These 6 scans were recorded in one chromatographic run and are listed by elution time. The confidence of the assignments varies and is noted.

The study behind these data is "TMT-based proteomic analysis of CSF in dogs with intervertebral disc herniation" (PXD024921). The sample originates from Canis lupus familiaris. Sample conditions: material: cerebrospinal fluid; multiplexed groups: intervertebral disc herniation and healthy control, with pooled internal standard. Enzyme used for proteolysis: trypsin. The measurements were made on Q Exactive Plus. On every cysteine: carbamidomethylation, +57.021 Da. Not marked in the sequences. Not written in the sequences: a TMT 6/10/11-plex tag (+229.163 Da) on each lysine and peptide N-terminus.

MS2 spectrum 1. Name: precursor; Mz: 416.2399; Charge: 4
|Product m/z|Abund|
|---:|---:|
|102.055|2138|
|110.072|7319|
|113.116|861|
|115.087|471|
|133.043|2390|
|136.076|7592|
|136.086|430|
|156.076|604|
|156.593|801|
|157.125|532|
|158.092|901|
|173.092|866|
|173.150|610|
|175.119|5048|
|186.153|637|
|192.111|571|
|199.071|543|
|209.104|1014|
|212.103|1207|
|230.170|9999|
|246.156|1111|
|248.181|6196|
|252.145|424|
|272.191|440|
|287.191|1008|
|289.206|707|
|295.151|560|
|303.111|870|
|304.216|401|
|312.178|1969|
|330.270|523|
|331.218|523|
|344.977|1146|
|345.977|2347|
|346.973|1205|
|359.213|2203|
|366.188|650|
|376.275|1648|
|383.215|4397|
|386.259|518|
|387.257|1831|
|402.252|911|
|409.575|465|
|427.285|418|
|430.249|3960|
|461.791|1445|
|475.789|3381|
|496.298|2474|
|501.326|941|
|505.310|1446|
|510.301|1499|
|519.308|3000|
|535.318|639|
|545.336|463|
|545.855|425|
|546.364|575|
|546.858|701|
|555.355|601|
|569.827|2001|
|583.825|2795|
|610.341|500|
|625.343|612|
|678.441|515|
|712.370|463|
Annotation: y1 +R = 175.119 | y2 +H = 312.178 | y2++ = 156.593 | y3 +A = 383.215 | y3++ = 192.111 | y4 +I = 496.298 | y5 +E = 625.343 | y6 +S = 712.370 | y7++ +K = 535.318 | b1 +E = 359.213 | b2 +A = 430.249 | b4++ +YK = 475.789 | b5++ +S = 519.308 | b6++ +E = 583.825 | y1-NH3 = 158.092 | y2-NH3 = 295.151 | y3-NH3 = 366.188 | b5-H2O++ = 510.301 | a1 = 331.218 | a2 = 402.252 | int AH = 209.104 | immonium E = 102.055 | immonium H = 110.072 | immonium Y = 136.076 | intact tag = 230.170
Putative IDs: {"EAYKSEIAHR": "99%"}
Chemical formula: C68[13C]8H122N18[15N]2O21

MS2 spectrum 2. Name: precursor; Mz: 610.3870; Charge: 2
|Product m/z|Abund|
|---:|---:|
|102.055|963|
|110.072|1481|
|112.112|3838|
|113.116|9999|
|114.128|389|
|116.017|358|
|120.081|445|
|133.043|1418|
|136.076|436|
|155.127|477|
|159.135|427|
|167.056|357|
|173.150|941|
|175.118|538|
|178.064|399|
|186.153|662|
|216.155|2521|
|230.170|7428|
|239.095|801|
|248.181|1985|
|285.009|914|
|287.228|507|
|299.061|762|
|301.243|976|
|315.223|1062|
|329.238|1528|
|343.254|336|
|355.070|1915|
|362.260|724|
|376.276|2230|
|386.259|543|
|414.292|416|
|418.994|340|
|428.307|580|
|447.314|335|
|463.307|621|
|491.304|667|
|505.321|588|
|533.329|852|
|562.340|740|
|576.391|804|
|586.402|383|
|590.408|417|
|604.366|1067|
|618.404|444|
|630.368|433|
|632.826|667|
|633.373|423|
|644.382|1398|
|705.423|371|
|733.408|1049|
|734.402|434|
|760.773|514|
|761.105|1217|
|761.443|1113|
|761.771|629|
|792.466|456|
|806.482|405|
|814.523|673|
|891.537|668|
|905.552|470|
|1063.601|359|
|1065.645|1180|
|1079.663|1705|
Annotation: y1 +K = 376.276 | y3 +LT = 590.408 | y5 +DS = 792.466 | y6 +V = 891.537 | b1 +V = 329.238 | b2 +V = 428.307 | b4 +DS = 630.368 | a1 = 301.243 | intact tag = 230.170
Putative IDs: {"VVDSLTK": "80%", "something else": "20%"}

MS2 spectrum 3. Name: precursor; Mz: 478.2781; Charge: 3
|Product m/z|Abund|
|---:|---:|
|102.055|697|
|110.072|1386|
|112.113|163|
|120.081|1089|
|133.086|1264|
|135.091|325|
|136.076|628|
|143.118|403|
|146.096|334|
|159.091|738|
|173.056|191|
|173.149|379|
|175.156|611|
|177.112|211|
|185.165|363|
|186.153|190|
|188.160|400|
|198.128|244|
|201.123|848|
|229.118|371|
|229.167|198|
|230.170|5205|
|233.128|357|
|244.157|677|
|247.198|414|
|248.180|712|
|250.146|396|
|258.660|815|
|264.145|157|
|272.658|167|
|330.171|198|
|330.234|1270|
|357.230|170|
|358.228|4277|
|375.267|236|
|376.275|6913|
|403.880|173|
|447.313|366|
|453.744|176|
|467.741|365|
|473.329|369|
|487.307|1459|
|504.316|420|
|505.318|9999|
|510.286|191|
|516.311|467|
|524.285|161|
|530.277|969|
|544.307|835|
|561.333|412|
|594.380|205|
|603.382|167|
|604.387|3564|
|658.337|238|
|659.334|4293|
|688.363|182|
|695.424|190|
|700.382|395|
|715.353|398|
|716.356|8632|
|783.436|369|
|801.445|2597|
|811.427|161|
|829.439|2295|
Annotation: y1 +K = 376.275 | y2 +E = 505.318 | y3 +V = 604.387 | b1 +Q = 358.228 | b2 +W = 544.307 | b3 +D = 659.334 | b4 +G = 716.356 | b5 +L = 829.439 | y2-H2O = 487.307 | y2-H2O++ = 244.157 | b5-H2O = 811.427 | a1 = 330.234 | a2 = 516.311 | a4 = 688.363 | a5 = 801.445 | int DG = 173.056 | int VE-CO = 201.123 | int VE = 229.118 | immonium E = 102.055 | immonium W = 159.091 | intact tag = 230.170
Putative IDs: {"QWDGLVEK": "99%"}
Chemical formula: C60[13C]8H107N13[15N]2O18

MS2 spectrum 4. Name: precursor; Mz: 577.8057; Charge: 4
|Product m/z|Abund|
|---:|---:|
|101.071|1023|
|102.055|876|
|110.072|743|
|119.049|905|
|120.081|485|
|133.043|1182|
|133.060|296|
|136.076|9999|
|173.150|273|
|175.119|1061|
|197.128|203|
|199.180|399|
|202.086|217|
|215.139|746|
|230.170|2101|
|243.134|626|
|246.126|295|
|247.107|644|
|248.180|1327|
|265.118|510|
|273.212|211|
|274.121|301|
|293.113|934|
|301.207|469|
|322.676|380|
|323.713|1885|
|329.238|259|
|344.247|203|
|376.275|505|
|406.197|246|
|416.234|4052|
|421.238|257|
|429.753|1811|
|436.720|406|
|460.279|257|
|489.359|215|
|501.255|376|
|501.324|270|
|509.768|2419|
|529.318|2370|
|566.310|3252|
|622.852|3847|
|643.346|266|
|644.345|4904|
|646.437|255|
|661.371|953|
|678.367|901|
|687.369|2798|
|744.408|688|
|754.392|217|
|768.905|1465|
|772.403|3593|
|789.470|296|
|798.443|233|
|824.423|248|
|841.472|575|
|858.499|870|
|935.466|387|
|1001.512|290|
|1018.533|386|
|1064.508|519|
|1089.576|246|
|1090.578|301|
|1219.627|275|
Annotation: y1 +R = 175.119 | y3++ +NK = 323.713 | y5 +PD = 858.499 | y5++ = 429.753 | y6 +C = 1018.533 | y6++ = 509.768 | y7++ +L = 566.310 | y8++ +L = 622.852 | y9++ +E = 687.369 | y10++ +Y = 768.905 | b1 +A = 301.207 | b2 +D = 416.234 | b3 +L = 529.318 | b4 +D = 644.345 | b5 +Q = 772.403 | b6 +Y = 935.466 | b7 +E = 1064.508 | y5-NH3 = 841.472 | y5-NH3++ = 421.238 | y6-NH3++ = 501.255 | y9-H2O++ = 678.367 | y11-NH3++ = 824.423 | b5-H2O = 754.392 | a1 = 273.212 | a3 = 501.324 | a5 = 744.408 | int EL-CO = 215.139 | int EL = 243.134 | int LC-CO = 246.126 | int YE-CO = 265.118 | int LC = 274.121 | int YE = 293.113 | int YEL = 406.197 | immonium Q = 101.071 | immonium E = 102.055 | immonium C(cam) = 133.043 | immonium Y = 136.076 | intact tag = 230.170
Putative IDs: {"ADLDQYELLCPDNKR": "99%"}
Chemical formula: C94[13C]8H164N24[15N]2O32S

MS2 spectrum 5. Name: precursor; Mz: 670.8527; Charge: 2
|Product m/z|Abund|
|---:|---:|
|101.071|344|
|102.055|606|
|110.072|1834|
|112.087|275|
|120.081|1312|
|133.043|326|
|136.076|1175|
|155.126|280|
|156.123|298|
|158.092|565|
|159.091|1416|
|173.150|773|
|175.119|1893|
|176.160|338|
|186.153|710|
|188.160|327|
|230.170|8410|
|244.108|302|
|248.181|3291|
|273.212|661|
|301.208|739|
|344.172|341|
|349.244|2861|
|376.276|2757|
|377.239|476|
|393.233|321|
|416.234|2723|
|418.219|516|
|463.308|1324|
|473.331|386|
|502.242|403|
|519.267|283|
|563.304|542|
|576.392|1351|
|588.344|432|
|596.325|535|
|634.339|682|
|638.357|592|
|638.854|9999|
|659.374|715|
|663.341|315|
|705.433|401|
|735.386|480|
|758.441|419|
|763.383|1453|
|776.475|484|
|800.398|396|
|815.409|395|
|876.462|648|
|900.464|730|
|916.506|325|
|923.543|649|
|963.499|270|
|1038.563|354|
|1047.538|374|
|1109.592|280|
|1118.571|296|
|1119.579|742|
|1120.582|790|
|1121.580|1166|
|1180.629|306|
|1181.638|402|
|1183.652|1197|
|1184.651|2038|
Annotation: y1 +R = 175.119 | y3 +GW = 418.219 | y4 +T = 519.267 | b1 +F = 377.239 | y1-NH3 = 158.092 | y2-NH3 = 344.172 | y4-NH3 = 502.242 | y7-NH3 = 800.398 | y8-CH4SO = 900.464 | b4-CH4SO = 659.374 | b5-CH4SO = 758.441 | b7-CH4SO = 916.506 | b7-NH3 = 963.499 | a1 = 349.244 | precursor-CH4SO++ = 638.854 | immonium Q = 101.071 | immonium R-NH3 = 112.087 | immonium F = 120.081 | immonium W = 159.091 | intact tag = 230.170
Putative IDs: {"FM(+15.99)QAVTGWR": "99%"}
Chemical formula: C58[13C]4H94N15[15N]O15S
Apparently also in the isolation window: ADFAEISK, 2+, precursor 669.89. Ions: y1 = 376.276 | b2 = 416.234 | y2 = 463.308 | b3 = 563.304 | y3 = 576.392 | b4 = 634.339 | y4 = 705.433 | b5 = 763.383 | y5 = 776.475 | b6 = 876.462 | y6 = 923.543 | y7 = 1038.563

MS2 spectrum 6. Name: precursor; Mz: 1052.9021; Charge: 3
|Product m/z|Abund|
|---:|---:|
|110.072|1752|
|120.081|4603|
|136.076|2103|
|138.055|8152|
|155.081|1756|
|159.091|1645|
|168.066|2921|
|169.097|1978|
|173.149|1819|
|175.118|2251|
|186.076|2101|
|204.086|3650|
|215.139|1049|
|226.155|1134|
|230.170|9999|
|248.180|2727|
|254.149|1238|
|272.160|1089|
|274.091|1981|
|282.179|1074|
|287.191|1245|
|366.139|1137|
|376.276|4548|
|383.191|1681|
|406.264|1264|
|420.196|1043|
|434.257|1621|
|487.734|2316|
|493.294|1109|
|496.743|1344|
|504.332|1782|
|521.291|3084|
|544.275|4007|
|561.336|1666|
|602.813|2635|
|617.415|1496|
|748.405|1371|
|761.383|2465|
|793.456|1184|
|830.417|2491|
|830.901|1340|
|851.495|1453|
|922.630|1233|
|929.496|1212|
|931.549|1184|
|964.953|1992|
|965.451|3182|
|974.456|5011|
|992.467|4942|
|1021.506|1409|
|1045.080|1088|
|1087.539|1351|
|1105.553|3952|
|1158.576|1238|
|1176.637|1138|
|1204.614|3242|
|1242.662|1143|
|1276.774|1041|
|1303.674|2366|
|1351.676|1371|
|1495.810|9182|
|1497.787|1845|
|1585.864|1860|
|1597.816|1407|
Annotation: y1 +R = 175.118 | y7 = 851.495 | y10 +EYV = 1242.662 | y13 +PGV = 1495.810 | y13++ = 748.405 | b5 = 761.383 | b8 +SGS = 992.467 | b9 +I = 1105.553 | b10 +V = 1204.614 | b11 +V = 1303.674 | b6-H2O = 830.417 | b8-H2O = 974.456 | b9-H2O = 1087.539 | int PGV = 254.149 | int GLT = 272.160 | int PGVE = 383.191 | immonium Y = 136.076 | intact tag = 230.170
Putative IDs: {"EVTSDSGSIVVSGLTPGVEYVYTISVLR": "90%"}
Chemical formula: C138[13C]4H231N32[15N]O47